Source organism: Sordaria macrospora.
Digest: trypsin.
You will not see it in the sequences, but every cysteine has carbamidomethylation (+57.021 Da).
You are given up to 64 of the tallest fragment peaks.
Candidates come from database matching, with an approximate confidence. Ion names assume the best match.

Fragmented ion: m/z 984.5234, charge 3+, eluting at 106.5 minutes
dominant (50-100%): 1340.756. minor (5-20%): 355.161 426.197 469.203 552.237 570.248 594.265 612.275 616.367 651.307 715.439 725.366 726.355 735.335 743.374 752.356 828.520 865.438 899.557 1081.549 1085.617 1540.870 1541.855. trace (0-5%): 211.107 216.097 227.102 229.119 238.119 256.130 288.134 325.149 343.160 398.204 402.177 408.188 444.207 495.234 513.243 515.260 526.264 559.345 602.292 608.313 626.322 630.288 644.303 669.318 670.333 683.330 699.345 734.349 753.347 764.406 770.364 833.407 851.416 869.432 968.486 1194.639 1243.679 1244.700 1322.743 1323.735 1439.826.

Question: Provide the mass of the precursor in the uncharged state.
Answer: Applying (m/z − 1.00728) × 3 yields 2950.548 Da.

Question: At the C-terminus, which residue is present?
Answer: Lysine [K].

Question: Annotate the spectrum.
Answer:
ion	m/z
y5	559.35
y6 +G	616.37
y7 +V	715.44
y8 +L	828.52
y9 +A	899.56
y13	1340.76
y14 +V	1439.83
y15 +T	1540.87
b2 +EV	229.12
b3 +N	343.16
b4 +T	444.21
b5 +W	630.29
b6 +L	743.37
y13-18	1322.74
y13-17	1323.74
b2-18	211.11
b3-18	325.15
b4-18	426.20
b5-18	612.28
b6-18	725.37
b6-17	726.36
a5	602.29
internal-NT	216.10
internal-PE	227.10
internal-PGT-18	238.12
internal-PGT	256.13
internal-TW	288.13
internal-PEQ	355.16
internal-NTW	402.18
internal-PEQN	469.20
internal-PGTWA	513.24
internal-NTWL	515.26
internal-WLPE	526.26
internal-PEQNT	570.25
internal-PEQNTV	669.32

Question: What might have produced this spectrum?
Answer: EVNTWLPEQNTVTVPGTWALVGGEILK (0.99)

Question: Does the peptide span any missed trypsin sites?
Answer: The peptide contains none.

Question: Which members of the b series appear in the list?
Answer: b2, b3, b4, b5 and b6.